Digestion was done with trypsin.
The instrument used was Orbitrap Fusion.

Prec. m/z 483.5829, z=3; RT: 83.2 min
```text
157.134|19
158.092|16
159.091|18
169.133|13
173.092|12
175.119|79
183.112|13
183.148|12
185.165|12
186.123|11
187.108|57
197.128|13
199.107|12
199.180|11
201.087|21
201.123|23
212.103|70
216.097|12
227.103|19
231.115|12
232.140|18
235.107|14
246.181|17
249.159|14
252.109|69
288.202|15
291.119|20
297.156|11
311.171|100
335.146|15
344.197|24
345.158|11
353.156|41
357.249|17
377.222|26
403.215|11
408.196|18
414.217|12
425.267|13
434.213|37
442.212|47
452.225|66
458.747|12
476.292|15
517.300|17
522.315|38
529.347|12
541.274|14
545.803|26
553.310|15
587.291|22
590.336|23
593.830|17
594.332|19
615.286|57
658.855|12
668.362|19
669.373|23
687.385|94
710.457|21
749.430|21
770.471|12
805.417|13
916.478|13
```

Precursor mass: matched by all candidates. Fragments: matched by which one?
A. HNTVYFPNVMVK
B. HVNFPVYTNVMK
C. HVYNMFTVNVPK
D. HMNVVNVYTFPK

Candidate A, HNTVYFPNVMVK. How many b and y ions match? 10 for A, 1 for B, 0 for C and 0 for D.

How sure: 99%
Peak annotations: 246.181 = y2+ | 377.222 = y3+ | 476.292 = y4+ | 590.336 = y5+ | 687.385 = y6+ | 344.197 = y6++ | 252.109 = b2+ | 353.156 = b3+ | 452.225 = b4+ | 615.286 = b5+ | 335.146 = b3-H2O+ | 434.213 = b4-H2O+ | 587.291 = a5+ | 311.171 = PNV internal | 345.158 = NVM internal | 442.212 = PNVM internal